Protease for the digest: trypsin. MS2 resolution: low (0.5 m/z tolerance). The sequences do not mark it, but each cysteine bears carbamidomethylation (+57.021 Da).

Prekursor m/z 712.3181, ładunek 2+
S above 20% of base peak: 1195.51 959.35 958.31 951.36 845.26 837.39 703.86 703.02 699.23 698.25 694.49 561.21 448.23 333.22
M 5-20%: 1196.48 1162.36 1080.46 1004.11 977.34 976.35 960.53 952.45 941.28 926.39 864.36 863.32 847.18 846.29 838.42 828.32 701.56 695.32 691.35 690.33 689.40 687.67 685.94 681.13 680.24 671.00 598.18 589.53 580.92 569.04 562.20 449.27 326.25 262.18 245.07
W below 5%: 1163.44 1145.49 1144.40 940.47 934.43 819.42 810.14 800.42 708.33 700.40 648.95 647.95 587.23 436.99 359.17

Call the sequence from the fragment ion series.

The precursor ion at m/z 712.3181 carries charge 2+, so its neutral mass is 1422.622 Da.

y series, read from the C-terminus, beginning at water plus a proton (19.018):
y2 262.18: +243.16 = a gap that could be D + K/Q, or E + N, or G + W, or R + S
y3 333.22: +71.04 = A
y4 448.23: +115.01 = D
y5 561.21: +112.98 = L/I
y6 708.33: +147.12 = F
y7 837.39: +129.06 = E
y8 951.36: +113.97 = N
y9 1080.46: +129.10 = E
y10 1195.51: +115.05 = D
From the last y ion to the intact peptide (MH+): 228.12 = a gap that could be D + L/I, or E + V, or M + P, or N + N

Stepping through the b ions from the N-terminus, beginning from a proton (1.007):
b? 587.23: +586.22 = residues left unassigned
b? 863.32: +276.09 = a gap that could be E + F, or E + M(+15.99), or L/I + Y
b? 976.35: +113.03 = L/I
b? 1162.36: +186.01 = a gap that could be W, or A + D, or E + G, or S + V
How far from the last b ion to MH+ minus water? 243.26 = a gap that could be D + K/Q, or E + N, or G + W, or R + S

Combined: (228.12 Da)DENEFLDA(243.16 Da). These steps give only the mass of each gap. L stands for leucine or isoleucine, which have the same mass.

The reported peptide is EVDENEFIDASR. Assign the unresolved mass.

- EV: calculated 228.111, observed 228.12
- SR: calculated 243.133, observed 243.16
The whole peptide comes to 1422.626 Da, against 1422.622 measured.

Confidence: almost certain
Peak assignments: {"y2+": 262.18, "y3+": 333.22, "y4+": 448.23, "y5+": 561.21, "y6+": 708.33, "y7+": 837.39, "y8+": 951.36, "y9+": 1080.46, "y10+": 1195.51, "y10++": 598.18, "y11++": 647.95, "b5+": 587.23, "b7+": 863.32, "b8+": 976.35, "b10+": 1162.36, "y2-NH3+": 245.07, "y6-H2O+": 690.33, "y7-H2O+": 819.42, "y8-NH3+": 934.43, "b3-H2O+": 326.25, "b6-H2O+": 698.25, "b7-H2O+": 845.26, "b8-H2O+": 958.31, "b10-H2O+": 1144.40, "p-H2O++": 703.02, "y4+ 13C": 449.27, "y5+ 13C": 562.20, "y7+ 13C": 838.42, "y8+ 13C": 952.45, "b8+ 13C": 977.34, "b10+ 13C": 1163.44, "y10+ 13C": 1196.48}